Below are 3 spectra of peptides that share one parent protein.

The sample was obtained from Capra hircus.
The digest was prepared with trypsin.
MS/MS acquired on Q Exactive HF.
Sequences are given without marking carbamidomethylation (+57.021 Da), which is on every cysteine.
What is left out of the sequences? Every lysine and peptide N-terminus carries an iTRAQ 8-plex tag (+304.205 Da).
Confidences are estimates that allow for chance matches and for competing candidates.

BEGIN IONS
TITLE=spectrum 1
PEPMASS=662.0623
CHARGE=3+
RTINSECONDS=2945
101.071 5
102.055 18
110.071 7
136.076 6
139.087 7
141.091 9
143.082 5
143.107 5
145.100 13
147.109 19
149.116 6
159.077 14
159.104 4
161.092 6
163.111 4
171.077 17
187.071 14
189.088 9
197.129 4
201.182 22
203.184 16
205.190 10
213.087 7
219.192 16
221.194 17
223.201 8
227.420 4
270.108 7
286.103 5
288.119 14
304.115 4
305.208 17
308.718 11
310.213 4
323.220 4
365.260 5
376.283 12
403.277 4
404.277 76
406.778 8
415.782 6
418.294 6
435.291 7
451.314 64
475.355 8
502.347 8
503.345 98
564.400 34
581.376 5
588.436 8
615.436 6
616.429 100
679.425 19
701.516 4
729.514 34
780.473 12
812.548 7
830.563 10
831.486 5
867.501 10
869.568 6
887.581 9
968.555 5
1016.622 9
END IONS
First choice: VVLLTGETSTDLK
Confidence: 99%
Fragment matches:
ion	m/z
b3	616.429
b2	503.345
b1	404.277
y1	451.314
y2	564.400
b4	729.514
y3	679.425
immonium E	102.055
whole tag	305.208
int. TS-H2O	171.077
int. GE	187.071
int. TG	159.077
int. TGE	288.119
a1	376.283
y4	780.473
y5	867.501
b5	830.563
b6	887.581
int. TS	189.088
b7	1016.622
a3	588.436
a2	475.355
int. TGE-H2O	270.108
b5-H2O	812.548
int. TS-CO	161.092
b6-H2O	869.568
y6	968.555
a4	701.516

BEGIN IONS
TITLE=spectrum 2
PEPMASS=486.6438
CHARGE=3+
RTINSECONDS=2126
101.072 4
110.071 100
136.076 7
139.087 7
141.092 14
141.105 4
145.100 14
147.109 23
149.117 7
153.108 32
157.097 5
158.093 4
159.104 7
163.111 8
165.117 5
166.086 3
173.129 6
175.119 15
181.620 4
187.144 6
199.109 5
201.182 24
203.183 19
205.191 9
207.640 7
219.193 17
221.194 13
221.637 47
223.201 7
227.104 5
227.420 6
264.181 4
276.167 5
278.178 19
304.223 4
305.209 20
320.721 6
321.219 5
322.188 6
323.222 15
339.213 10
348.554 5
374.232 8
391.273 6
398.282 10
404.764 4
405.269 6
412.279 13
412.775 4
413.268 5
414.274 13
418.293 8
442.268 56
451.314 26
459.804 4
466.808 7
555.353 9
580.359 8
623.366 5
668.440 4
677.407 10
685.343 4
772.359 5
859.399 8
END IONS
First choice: HLILPEK
Confidence: 90%
Fragment matches:
ion	m/z
immonium H	110.071
b1	442.268
b1 2+	221.637
y1	451.314
whole tag	305.209
b2 2+	278.178
a1	414.274
y3	677.407
y3 2+	339.213
b2	555.353
y2	580.359
b3	668.440

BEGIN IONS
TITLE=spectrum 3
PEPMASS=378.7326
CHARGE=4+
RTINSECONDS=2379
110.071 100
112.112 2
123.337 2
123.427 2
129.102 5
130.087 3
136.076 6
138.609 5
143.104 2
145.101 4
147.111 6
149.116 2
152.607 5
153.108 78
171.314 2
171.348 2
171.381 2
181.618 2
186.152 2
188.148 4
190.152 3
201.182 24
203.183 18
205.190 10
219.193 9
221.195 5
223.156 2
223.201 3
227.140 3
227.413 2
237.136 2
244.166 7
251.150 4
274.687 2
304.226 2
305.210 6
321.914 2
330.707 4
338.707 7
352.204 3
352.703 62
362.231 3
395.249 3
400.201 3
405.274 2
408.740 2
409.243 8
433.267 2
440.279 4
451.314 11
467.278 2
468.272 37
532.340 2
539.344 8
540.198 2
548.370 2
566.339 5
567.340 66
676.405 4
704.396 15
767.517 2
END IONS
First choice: YVHLFPK
Confidence: 95%
Fragment matches:
ion	m/z
immonium H	110.071
b2	567.340
b3 2+	352.703
b1	468.272
b3	704.396
y1	451.314
b4 2+	409.243
a2	539.344
immonium Y	136.076
whole tag	305.210
a3	676.405
a1	440.279
int. HL	251.150
y2 2+	274.687
y2	548.370

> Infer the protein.
U5 small nuclear ribonucleoprotein 200 kDa helicase (SNRNP200, A0A452FFG2).